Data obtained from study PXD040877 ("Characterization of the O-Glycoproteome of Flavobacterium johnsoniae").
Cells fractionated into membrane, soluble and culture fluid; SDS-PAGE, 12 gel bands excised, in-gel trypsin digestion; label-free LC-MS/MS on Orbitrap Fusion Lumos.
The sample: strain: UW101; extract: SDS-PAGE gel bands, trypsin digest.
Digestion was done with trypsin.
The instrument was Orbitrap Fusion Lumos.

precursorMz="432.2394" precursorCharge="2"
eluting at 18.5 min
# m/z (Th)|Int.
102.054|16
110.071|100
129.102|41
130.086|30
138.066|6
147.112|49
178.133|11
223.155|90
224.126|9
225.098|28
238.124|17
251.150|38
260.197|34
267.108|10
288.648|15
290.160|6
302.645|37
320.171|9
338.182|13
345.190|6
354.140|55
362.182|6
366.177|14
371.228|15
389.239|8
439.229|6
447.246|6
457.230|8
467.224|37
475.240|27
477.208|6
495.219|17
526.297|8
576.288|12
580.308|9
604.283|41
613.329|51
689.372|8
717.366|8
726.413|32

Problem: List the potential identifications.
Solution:
- HISHELK (99%)

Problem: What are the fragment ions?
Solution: immonium E at 102.05; immonium H at 110.07; y1-H2O+ at 129.10; y1-NH3+ at 130.09; y1+ at 147.11; a2+ at 223.16; int(SH) at 225.10; b4++ at 238.12; b2+ at 251.15; y2+ at 260.20; int(HE) at 267.11; b5++ at 302.65; b3-H2O+ at 320.17; b3+ at 338.18; int(SHE) at 354.14; y3-H2O+ at 371.23; y3+ at 389.24; a4+ at 447.25; b4-H2O+ at 457.23; int(ISHE) at 467.22; b4+ at 475.24; y4+ at 526.30; a5+ at 576.29; b5+ at 604.28; y5+ at 613.33; a6+ at 689.37; b6+ at 717.37; y6+ at 726.41

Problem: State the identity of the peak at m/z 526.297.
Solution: What appears at m/z 526.297 is y4+, namely the last 4 residues (HELK), charge 1+.

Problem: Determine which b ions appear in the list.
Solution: b2, b3, b4, b5 and b6.